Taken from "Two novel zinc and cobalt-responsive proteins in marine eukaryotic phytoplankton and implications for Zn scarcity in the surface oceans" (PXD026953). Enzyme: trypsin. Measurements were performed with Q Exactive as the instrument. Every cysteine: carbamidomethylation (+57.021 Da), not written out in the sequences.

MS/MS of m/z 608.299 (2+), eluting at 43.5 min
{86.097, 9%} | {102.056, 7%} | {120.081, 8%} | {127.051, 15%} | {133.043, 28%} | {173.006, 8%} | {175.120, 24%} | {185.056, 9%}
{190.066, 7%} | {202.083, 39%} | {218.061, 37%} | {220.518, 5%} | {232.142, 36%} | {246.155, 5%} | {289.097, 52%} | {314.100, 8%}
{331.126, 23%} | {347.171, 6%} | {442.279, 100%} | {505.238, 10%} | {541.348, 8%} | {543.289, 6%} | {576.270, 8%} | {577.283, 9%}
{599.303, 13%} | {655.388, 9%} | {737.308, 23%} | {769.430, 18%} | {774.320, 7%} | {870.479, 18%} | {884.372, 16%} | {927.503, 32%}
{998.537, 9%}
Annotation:
* 175.120 = y1
* 246.155 = y2
* 442.279 = y4
* 541.348 = y5
* 655.388 = y6
* 769.430 = y7
* 870.479 = y8
* 927.503 = y9
* 998.537 = y10
* 218.061 = b2
* 289.097 = b3
* 774.320 = b8
* 133.043 = a1
* 190.066 = a2
* 599.303 = p-H2O^2
Peptide: CGAGTNNVPVAR
Probability: 99%
Runners-up: nothing close
PTMs: only the fixed ones
Elemental formula: C48H82N18O17S
Calculated mass: 1214.5826 Da
Precursor neutral mass: 1214.583 Da
Order not fixed by the main ion series: C1-G2, P9-V10